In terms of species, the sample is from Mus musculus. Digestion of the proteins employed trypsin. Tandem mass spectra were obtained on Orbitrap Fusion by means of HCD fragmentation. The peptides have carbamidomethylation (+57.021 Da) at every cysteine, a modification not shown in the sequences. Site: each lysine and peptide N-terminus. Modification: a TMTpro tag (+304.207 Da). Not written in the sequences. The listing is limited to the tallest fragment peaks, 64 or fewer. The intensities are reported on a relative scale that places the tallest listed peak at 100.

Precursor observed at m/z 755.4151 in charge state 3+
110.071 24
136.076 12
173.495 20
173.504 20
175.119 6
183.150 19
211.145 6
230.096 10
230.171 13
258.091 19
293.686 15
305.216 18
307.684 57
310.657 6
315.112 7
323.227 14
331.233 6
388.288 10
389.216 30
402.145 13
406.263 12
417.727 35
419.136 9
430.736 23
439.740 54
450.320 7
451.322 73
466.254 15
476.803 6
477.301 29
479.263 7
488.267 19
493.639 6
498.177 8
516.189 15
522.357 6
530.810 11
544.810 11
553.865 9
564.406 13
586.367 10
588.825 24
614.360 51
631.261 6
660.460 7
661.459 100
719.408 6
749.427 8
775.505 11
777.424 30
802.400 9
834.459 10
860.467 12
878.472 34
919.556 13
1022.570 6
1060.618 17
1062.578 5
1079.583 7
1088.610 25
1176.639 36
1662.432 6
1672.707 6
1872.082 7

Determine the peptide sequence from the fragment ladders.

The precursor ion (m/z 755.4151, charge 3+) has a neutral mass of 2263.223 Da.

y-ion series, C-terminus onward, starting at 19.018 (water plus a proton):
y1 451.322: +432.304 = K(+304.21)
y2 564.406: +113.084 = L/I
y3 661.459: +97.053 = P
y4 775.505: +114.046 = N
y6 919.556: +144.051 = a gap that may be G + S (this step gives no order)
y7 1079.583: +160.027 = C(+57.02)
y8 1176.639: +97.056 = P
MH+ minus the last y ion: 1087.59 = residues not identified by this step

Reading from the N-terminal end, the b series starts at a proton (1.007):
b1 406.263: +405.256 = T with the terminal +304.21
b2 477.301: +71.038 = A
b3 614.360: +137.059 = H
b4 777.424: +163.064 = Y
b5 878.472: +101.048 = T
b7 1088.610: +210.138 = a gap that may be L/I + P (this step gives no order)

Putting the steps together: TAHYT[210.138]PC[144.051]NPLK. This is not a full sequence. Each L may be isoleucine.

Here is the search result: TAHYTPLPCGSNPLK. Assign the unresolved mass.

210.138 Da is PL, whose residues add up to 210.137.
144.051 Da is GS, whose residues add up to 144.053.
The whole peptide comes to 2263.228 Da, against 2263.223 measured.

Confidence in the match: 99%
Annotation: immonium H (110.07), immonium Y (136.08), int. PL-CO (183.15), int. PL (211.15), int. PC-CO (230.10), int. PC (258.09), cleaved tag (305.22), b3(2+) (307.68), int. PCG (315.11), y3(2+) (331.23), b4(2+) (389.22), int. PCGS (402.15), b1 (406.26), int. CGSN (419.14), b5-H2O(2+) (430.74), b5(2+) (439.74), y1 (451.32), b2 (477.30), b6-H2O(2+) (479.26), b6(2+) (488.27), int. PCGSN (516.19), b7(2+) (544.81), y2 (564.41), a3 (586.37), y8(2+) (588.83), b3 (614.36), y3 (661.46), a4 (749.43), y4 (775.51), b4 (777.42), b12(2+) (802.40), b5-H2O (860.47), b5 (878.47), y6 (919.56), a7 (1060.62), y7 (1079.58), b7 (1088.61), y8 (1176.64)